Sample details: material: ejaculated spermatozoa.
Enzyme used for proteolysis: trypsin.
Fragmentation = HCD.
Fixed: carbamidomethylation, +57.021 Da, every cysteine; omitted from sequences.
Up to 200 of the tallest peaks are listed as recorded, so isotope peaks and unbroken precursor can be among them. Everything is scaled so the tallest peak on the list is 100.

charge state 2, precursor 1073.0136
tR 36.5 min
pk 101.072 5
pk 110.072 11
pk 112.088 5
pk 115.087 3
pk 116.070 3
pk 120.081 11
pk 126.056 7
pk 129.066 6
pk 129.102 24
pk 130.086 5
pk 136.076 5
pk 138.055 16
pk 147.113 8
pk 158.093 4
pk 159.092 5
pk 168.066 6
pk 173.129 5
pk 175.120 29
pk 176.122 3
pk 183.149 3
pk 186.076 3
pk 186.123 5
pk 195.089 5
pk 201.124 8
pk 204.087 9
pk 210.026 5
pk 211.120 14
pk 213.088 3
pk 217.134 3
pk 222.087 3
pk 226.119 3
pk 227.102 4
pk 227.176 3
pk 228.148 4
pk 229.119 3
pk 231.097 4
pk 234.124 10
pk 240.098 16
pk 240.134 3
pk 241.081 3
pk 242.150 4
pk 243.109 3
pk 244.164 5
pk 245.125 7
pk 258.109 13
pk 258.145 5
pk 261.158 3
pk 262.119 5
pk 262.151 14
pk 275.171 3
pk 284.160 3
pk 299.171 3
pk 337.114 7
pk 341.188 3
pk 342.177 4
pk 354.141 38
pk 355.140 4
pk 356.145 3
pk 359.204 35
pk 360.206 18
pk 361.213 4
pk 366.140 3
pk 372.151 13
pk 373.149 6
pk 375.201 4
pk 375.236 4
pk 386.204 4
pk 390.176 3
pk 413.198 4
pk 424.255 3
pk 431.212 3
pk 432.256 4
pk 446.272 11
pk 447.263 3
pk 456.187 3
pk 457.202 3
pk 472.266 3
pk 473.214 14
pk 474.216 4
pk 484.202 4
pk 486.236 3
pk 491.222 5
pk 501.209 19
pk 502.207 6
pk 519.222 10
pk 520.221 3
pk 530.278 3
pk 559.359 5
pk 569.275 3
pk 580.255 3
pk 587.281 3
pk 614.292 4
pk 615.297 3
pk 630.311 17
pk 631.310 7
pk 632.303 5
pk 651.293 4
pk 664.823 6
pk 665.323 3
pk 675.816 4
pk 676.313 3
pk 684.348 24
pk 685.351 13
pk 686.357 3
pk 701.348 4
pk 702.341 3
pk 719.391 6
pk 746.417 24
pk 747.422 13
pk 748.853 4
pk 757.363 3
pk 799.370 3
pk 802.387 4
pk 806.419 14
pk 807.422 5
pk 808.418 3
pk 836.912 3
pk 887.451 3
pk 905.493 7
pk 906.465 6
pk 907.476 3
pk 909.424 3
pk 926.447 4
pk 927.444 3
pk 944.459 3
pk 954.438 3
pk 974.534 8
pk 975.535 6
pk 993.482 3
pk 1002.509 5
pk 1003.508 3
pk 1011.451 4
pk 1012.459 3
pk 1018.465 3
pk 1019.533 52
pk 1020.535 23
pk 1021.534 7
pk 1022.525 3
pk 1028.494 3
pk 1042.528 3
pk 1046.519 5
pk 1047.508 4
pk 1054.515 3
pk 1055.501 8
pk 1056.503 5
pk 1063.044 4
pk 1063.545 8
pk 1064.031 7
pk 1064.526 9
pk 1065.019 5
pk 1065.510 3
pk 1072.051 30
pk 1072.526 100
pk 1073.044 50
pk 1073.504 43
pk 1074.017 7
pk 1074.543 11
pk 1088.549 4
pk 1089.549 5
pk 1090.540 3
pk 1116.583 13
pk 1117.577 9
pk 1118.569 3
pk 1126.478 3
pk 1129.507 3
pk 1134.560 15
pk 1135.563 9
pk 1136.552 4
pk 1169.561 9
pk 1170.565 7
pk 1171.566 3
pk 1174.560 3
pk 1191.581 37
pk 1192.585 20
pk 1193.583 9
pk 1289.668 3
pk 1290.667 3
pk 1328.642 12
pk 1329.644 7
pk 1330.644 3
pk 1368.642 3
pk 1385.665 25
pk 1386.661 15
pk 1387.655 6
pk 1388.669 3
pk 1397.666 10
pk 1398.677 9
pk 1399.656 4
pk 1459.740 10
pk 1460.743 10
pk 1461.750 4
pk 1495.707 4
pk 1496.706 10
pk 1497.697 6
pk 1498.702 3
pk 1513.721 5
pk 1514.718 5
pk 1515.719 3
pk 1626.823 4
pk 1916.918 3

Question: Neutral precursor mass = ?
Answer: 2144.013 Da, found by subtracting 1.00728 from the m/z and multiplying the difference by 2.

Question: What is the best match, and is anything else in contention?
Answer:
1. EQNFLQGHGN(deam)NVSCLAISR (confidence 98%)

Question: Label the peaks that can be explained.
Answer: 101.072 imm Q; 110.072 imm H; 112.088 imm R-NH3; 120.081 imm F; 158.093 y1-NH3+; 173.129 internal-IS-CO; 175.120 y1+; 176.122 y1+ isotope; 195.089 internal-GH; 201.124 internal-IS; 234.124 internal-NF-CO; 240.098 b2-H2O+; 241.081 b2-NH3+; 242.150 internal-LQ; 243.109 internal-QN; 245.125 y2-NH3+; 258.109 b2+; 261.158 internal-FL; 262.119 internal-NF; 262.151 y2+; 299.171 internal-LQG; 354.141 b3-H2O+; 372.151 b3+; 375.201 internal-NFL; 375.236 y3+; 390.176 internal-QNF; 446.272 y4+; 491.222 a4+; 501.209 b4-H2O+; 519.222 b4+; 559.359 y5+; 587.281 y11-H2O++; 614.292 b5-H2O+; 615.297 b5-H2O+ isotope; 632.303 b5+; 664.823 y12++; 665.323 y12++ isotope; 719.391 y6+; 748.853 y14-NH3++; 757.363 y14++; 799.370 b7-H2O+; 806.419 y7+; 807.422 y7+ isotope; 887.451 y16++; 905.493 y8+; 926.447 a8+; 927.444 a8+ isotope; 944.459 y17++; 954.438 b8+; 1002.509 y9-NH3+; 1003.508 y9-NH3+ isotope; 1019.533 y9+; 1020.535 y9+ isotope; 1021.534 y9+ 2nd isotope; 1134.560 y10+; 1135.563 y10+ isotope; 1174.560 y11-NH3+; 1191.581 y11+; 1192.585 y11+ isotope; 1193.583 y11+ 2nd isotope; 1328.642 y12+; 1329.644 y12+ isotope; 1330.644 y12+ 2nd isotope; 1368.642 y13-NH3+; 1385.665 y13+; 1386.661 y13+ isotope; 1387.655 y13+ 2nd isotope; 1388.669 y13+ 3rd isotope; 1495.707 y14-H2O+; 1496.706 y14-NH3+; 1497.697 y14-NH3+ isotope; 1498.702 y14-NH3+ 2nd isotope; 1513.721 y14+; 1514.718 y14+ isotope; 1515.719 y14+ 2nd isotope; 1626.823 y15+
Likely co-fragmented peptide: ARPFPDGLAEDIDKGEVSAR, charge 2, m/z 1072.04; its peaks: 228.148 b2+; 432.256 y4+; 472.266 b4+; 684.348 b6+; 746.417 y7+; 974.534 y9+; 1089.549 y10+; 1169.561 b11+; 1397.666 b13+; 1459.740 y14+